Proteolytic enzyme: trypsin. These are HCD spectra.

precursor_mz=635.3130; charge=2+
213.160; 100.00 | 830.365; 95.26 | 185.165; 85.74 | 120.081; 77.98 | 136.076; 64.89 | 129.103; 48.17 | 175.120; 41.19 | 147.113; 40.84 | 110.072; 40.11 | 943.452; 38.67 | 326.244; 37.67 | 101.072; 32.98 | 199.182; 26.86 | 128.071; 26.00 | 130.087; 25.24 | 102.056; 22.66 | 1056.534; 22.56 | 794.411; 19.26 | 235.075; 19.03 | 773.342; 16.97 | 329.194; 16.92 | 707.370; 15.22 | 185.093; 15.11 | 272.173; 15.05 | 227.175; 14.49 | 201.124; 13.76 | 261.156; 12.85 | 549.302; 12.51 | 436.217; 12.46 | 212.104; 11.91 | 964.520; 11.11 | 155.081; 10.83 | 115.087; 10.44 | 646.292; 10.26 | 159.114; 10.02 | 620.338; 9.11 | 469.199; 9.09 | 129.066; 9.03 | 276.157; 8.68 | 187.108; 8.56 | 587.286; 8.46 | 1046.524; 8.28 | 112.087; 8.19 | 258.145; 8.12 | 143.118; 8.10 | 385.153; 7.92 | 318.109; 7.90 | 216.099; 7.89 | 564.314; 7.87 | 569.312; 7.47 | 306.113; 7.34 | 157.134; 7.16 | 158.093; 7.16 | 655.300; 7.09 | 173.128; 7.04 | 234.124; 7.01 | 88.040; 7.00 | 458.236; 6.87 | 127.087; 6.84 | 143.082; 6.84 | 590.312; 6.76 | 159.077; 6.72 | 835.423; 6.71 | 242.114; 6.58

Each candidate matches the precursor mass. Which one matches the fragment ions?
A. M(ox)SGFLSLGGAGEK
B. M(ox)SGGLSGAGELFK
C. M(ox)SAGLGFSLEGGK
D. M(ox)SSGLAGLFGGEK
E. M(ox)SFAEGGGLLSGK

C fits best. Compare the matched b and y ions: 3 for A, 2 for B, 7 for C, 4 for D and 2 for E.

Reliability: firm, 99%
Matched peaks: 102.056 (Imm-E) | 120.081 (Imm-F) | 129.103 (y1-H2O) | 130.087 (y1-NH3) | 147.113 (y1) | 187.108 (y2-NH3) | 235.075 (b2) | 242.114 (b3-CH4SO) | 261.156 (y3) | 306.113 (b3) | 590.312 (y6) | 794.411 (y8) | 964.520 (y10)
Likely interfering peptide: LVLLGGEEEGPR (2+), giving 175.120 (y1) | 213.160 (b2) | 272.173 (y2) | 326.244 (b3) | 329.194 (y3) | 458.236 (y4) | 773.342 (y7) | 830.365 (y8) | 943.452 (y9) | 1056.534 (y10)